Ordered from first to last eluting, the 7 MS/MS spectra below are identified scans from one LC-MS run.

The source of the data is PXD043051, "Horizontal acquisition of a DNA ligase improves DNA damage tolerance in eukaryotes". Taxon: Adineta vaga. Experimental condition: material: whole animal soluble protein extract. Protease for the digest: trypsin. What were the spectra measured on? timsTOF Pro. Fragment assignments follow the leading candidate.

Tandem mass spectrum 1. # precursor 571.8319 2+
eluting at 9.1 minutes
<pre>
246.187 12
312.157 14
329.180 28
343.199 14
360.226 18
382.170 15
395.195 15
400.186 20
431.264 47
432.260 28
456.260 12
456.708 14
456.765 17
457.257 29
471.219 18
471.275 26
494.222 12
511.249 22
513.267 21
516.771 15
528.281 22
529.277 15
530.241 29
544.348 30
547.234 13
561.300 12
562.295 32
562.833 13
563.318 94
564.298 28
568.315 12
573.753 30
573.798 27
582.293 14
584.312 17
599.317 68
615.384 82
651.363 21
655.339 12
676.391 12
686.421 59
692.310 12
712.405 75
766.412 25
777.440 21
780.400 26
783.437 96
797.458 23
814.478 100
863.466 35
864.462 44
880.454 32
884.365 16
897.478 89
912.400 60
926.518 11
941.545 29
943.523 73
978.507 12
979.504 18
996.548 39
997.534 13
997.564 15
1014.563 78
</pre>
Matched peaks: b3-NH3 (312.157), b3 (329.180), y3-NH3 (343.199), y3 (360.226), internal AEQA (400.186), y4 (431.264), b5-NH3 (511.249), b5 (528.281), y5 (544.348), parent-H2O 2+ (562.833), parent-NH3 2+ (563.318), b6-NH3 (582.293), b6 (599.317), y6 (615.384), y7 (686.421), b7 (712.405), b8-NH3 (766.412), b8 (783.437), y8-NH3 (797.458), y8 (814.478), b9-NH3 (880.454), b9 (897.478), y9 (943.523), b10 (996.548), y10-NH3 (997.534), y10 (1014.563)
Leading candidate: KAEQAALANVK
How sure: near certain, 99%

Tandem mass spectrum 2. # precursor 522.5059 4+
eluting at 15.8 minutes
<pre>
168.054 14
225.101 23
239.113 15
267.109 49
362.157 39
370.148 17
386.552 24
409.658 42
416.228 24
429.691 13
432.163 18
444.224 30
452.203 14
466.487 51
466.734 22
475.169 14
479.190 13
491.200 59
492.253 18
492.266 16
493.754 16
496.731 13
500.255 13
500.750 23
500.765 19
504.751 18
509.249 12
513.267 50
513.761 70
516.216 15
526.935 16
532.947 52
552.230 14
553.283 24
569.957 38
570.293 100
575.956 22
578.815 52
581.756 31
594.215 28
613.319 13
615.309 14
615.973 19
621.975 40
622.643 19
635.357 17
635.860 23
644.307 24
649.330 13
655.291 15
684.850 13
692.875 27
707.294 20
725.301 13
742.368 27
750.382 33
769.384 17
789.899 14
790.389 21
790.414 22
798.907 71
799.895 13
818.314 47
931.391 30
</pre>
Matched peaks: b2 (225.101), internal HE-CO (239.113), internal HE (267.109), b3 (362.157), b7 2+ (409.658), y6 2+ (416.228), y15 4+ (466.487), y15 4+ isotope (466.734), internal HEPD (479.190), b4 (491.200), y16 4+ (500.750), y8-H2O 2+ (513.267), y8-NH3 2+ (513.761), y13 3+ (532.947), y9-NH3 2+ (570.293), y14 3+ (575.956), y9 2+ (578.815), y10 2+ (635.357), y10 2+ isotope (635.860), y11 2+ (692.875), y12 2+ (750.382), y13-H2O 2+ (789.899), y13-NH3 2+ (790.389), y13 2+ (798.907), b7 (818.314), b8 (931.391)
Leading candidate: SHHEPDDILPDRENTRR
How sure: near certain, 99%

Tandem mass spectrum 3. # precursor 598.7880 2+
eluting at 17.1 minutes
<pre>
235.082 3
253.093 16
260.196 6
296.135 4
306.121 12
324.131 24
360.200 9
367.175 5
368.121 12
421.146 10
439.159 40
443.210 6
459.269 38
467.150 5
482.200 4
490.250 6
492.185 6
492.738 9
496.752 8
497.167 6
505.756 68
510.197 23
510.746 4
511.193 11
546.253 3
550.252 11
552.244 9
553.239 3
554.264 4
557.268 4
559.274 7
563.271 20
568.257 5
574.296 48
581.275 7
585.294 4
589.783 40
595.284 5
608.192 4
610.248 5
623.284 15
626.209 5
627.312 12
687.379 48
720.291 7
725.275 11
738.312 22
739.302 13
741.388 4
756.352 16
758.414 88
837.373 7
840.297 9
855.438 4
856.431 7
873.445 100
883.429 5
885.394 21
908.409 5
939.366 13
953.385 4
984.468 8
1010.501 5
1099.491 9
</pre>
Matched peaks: internal DH (253.093), a3 (296.135), b3-H2O (306.121), b3 (324.131), y3 (360.200), internal DHD (368.121), b4-H2O (421.146), b4 (439.159), y4 (459.269), a5 (482.200), b5-H2O (492.185), y9-H2O 2+ (496.752), y9 2+ (505.756), b5 (510.197), y10-H2O 2+ (554.264), y5-NH3 (557.268), y10 2+ (563.271), y5 (574.296), parent-H2O 2+ (589.783), a6 (595.284), b6 (623.284), y6 (687.379), b7-H2O (720.291), b7 (738.312), y7-NH3 (741.388), y7 (758.414), b8 (837.373), y8-H2O (855.438), y8 (873.445), b9 (908.409), y9 (1010.501)
Leading candidate: ADHDALDVANR
How sure: near certain, 99%
Another precursor seems to contribute: VDVEEHDDIK, 2+, precursor 599.78. Ions: y2 (260.196), y4 (490.250), y5 (627.312), y6 (756.352), y7 (885.394), b8 (939.366), y8 (984.468), y9 (1099.491)

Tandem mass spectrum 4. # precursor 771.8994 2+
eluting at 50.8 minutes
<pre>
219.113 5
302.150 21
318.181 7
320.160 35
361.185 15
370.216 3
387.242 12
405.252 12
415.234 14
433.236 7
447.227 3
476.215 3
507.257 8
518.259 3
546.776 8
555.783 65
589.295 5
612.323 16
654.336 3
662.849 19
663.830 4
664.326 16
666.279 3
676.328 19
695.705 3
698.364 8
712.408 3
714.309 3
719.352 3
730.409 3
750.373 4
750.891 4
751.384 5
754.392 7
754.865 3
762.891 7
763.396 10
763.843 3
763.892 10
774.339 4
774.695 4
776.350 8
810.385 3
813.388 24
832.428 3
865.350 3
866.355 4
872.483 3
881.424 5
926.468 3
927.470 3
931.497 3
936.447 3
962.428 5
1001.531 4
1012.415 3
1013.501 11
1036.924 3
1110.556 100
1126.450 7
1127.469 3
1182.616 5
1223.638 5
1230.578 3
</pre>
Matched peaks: y3 (361.185), y4 (476.215), y5 (589.295), y6 (676.328), y13 2+ (698.364), b7-H2O (712.408), b7 (730.409), parent-H2O 2+ (762.891), parent-NH3 2+ (763.396), parent-NH3 2+ isotope (763.892), y7 (813.388), y8 (926.468), y8 isotope (927.470), b11 (1182.616)
Leading candidate: FSTIPAIHSIDGER
How sure: near certain, 99%

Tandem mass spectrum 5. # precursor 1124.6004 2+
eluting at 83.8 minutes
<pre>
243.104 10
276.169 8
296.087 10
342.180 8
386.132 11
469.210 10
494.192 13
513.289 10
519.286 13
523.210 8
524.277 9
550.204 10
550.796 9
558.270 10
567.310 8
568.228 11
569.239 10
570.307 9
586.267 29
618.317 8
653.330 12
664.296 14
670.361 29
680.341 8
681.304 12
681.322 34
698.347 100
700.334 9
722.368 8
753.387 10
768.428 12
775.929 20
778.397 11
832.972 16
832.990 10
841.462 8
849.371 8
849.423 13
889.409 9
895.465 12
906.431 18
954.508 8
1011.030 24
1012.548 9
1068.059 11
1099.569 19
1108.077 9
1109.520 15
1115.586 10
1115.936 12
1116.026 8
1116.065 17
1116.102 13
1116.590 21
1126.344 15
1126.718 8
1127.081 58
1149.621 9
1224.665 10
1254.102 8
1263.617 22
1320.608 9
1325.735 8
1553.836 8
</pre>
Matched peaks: y2 (276.169), b3 (342.180), y5 (519.286), b5-NH3 (568.228), b6-H2O (680.341), b6-NH3 (681.322), b6 (698.347), y16 2+ (775.929), y8 (778.397), y9 (849.423), b9-NH3 (906.431), y20 2+ (1011.030), y21 2+ (1068.059), y11 (1099.569), parent-H2O 2+ (1115.586), parent-NH3 2+ (1116.065), b11 (1149.621), y13 (1325.735)
Leading candidate: LNNENLPGALIHLAGMAATATR
How sure: very likely, 90%

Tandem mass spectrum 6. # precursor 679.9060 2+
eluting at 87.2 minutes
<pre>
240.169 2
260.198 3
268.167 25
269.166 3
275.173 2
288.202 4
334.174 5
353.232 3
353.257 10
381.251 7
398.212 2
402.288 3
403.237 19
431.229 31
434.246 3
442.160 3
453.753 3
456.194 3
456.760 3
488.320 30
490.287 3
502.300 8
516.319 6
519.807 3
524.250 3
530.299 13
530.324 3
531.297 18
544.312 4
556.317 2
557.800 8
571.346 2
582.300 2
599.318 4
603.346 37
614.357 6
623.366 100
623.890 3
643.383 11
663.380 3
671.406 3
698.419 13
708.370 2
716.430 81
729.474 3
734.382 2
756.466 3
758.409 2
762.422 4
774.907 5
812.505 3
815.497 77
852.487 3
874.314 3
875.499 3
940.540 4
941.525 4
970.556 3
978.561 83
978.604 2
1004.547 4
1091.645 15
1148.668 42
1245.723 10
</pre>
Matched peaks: a3 (240.169), b3 (268.167), y2 (288.202), internal GLY (334.174), a4 (353.257), b4 (381.251), internal PGLY (431.229), y4 (488.320), a5 (516.319), internal PGLYV (530.299), b5 (544.312), y5 (603.346), y11-H2O 2+ (614.357), y11 2+ (623.366), b6 (643.383), y6-H2O (698.419), y6 (716.430), b7 (756.466), y7 (815.497), y8 (978.561), y9 (1091.645), y10 (1148.668), y11 (1245.723)
Leading candidate: IPGLYVIDSIIR
How sure: near certain, 99%

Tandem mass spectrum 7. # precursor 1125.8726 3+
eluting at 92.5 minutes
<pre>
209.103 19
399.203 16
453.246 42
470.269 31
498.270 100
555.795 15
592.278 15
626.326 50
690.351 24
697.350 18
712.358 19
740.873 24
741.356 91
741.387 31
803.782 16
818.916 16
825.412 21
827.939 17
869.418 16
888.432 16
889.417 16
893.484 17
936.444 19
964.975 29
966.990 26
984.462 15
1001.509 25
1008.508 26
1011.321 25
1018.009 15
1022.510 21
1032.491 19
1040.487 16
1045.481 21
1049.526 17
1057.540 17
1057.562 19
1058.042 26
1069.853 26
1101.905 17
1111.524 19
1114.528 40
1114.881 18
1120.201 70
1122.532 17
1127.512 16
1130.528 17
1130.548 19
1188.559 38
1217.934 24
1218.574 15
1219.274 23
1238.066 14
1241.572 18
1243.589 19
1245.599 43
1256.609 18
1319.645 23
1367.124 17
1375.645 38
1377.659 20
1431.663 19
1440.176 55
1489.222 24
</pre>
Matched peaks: b4 (399.203), b5 (498.270), b6 (626.326), y13 2+ (690.351), y14 2+ (740.873), b7 (741.356), b8 (888.432), b9-NH3 (984.462), b9 (1001.509), parent-NH3 3+ (1120.201), y21 2+ (1130.548), y25-NH3 2+ (1367.124), y25 2+ (1375.645), y27 2+ (1489.222)
Leading candidate: GNLNVQDFLDAM[Oxidation]NQFTATVNGANDNIAHQVK
How sure: very likely, 90%